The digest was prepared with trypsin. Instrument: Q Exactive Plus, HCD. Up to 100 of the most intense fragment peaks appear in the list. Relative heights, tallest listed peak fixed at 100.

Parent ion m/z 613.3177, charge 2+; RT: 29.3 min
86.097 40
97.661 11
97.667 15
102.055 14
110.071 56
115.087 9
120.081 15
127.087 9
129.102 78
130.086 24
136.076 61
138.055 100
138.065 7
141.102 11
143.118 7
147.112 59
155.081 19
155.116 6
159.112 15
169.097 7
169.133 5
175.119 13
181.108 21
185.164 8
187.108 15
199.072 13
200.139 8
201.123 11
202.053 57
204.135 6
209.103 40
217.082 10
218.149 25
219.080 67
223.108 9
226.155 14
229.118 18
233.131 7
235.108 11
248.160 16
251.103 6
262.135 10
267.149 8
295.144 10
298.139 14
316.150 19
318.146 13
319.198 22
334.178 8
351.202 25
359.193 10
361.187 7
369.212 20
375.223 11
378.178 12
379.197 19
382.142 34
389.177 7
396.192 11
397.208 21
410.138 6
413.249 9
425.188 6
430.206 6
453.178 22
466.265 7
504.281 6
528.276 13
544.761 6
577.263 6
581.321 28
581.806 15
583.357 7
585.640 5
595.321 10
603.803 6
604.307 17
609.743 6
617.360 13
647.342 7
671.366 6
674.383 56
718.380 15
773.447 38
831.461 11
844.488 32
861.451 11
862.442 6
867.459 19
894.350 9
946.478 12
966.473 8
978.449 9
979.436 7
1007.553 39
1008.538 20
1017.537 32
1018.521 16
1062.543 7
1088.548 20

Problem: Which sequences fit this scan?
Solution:
* AM(ox)YAVGGGKLN(deam)K: 0.99

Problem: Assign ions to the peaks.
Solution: 147.11 y1 +K, 262.14 y2 +N(deam), 375.22 y3 +L, 617.36 y6 +GGK, 674.38 y7 +G, 773.45 y8 +V, 844.49 y9 +A, 1007.55 y10 +Y, 504.28 y10++, 219.08 b2 +AM(ox), 382.14 b3 +Y, 453.18 b4 +A, 129.10 y1-H2O, 130.09 y1-NH3, 155.08 b2-CH4SO, 318.15 b3-CH4SO, 946.48 b10-H2O, 604.31 prec-H2O++, 334.18 int YAV, 86.10 imm(L/I), 136.08 imm(Y)